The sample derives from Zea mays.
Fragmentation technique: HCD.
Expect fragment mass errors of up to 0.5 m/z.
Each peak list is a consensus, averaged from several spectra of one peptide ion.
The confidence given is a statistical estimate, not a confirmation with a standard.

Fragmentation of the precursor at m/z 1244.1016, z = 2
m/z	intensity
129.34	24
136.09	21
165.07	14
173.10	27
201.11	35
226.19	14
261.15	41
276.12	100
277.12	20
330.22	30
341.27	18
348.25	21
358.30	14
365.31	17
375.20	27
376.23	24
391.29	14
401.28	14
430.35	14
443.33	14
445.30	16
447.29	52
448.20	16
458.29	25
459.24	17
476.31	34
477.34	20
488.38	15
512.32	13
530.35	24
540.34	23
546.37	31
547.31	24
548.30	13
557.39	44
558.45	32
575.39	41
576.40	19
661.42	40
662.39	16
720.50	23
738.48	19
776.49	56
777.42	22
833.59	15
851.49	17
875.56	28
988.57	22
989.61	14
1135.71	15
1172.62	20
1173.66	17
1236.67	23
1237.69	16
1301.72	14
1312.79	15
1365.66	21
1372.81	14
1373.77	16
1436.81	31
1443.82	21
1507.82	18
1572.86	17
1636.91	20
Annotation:
136.09: immonium Y
173.10: a2
201.11: b2
261.15: y2
330.22: b3-H2O
348.25: b3
358.30: y3-H2O
376.23: y3
430.35: y4-NH3
447.29: y4
448.20: y4 isotope
458.29: b4-H2O
476.31: b4
546.37: y5
557.39: b5-H2O
575.39: b5
576.40: b5 isotope
661.42: y6
662.39: y6 isotope
720.50: b6-H2O
738.48: b6
776.49: y7
777.42: y7 isotope
833.59: b7-H2O
851.49: b7
875.56: y8
988.57: y9
989.61: y9 isotope
1135.71: y10
1236.67: y11
1237.69: y11 isotope
1365.66: y12
1436.81: y13
1507.82: y14
1636.91: y15
Candidate: SIFQVYIEAAETM(ox)LVDDVADNK (prob. 99%)
Matched intensity: 60%
Bonds covered: 19 of 21
Protein match: Methylthioribose-1-phosphate isomerase (IDI2, B6TZD1)
Protein positions: 123-144
Stretches of unproven order: S1-I2, N21-K22